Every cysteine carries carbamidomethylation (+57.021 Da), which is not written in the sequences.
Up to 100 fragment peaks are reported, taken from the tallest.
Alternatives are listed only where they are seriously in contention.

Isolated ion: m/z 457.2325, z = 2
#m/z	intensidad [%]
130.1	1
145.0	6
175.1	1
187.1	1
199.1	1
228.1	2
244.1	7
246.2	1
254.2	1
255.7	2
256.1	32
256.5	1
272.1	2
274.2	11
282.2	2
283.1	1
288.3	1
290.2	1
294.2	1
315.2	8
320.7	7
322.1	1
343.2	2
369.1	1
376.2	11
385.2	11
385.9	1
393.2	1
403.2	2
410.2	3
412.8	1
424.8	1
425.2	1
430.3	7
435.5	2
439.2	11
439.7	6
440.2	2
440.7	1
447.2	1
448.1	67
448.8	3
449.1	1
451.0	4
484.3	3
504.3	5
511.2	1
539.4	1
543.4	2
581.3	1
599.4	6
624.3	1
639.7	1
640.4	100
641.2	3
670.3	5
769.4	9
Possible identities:
1) GSEPIDAPK	99%
Molecular formula: C39H64N10O15
Monoisotopic mass: 912.4553 Da
Bonds covered: 6 of 8
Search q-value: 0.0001
Order not shown by the fragments: G1-S2, P8-K9
Annotated peaks: y6 at 640.4 | precursor-H2O 2+ at 448.1 | b3-H2O at 256.1 | b3 at 274.2 | y7-H2O 2+ at 376.2 | y7 2+ at 385.2 | y7 at 769.4 | y3 at 315.2 | y2 at 244.1 | y6 2+ at 320.7 | y4 at 430.3 | b6 at 599.4 | b2 at 145.0 | b7 at 670.3 | y6 13C at 641.2 | b5 at 484.3 | a4 at 343.2 | y5 at 543.4

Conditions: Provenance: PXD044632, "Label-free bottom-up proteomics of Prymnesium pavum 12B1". Sample from Prymnesium parvum. Conditions of this sample: strain: 12B1; material: lyophilized cell pellet; extract: tryptic peptides (urea/SDS lysate). Proteins were cut into peptides with trypsin. How were the spectra acquired? On Orbitrap Fusion, using CID. Fragment masses are of low resolution, good to about 0.5 m/z.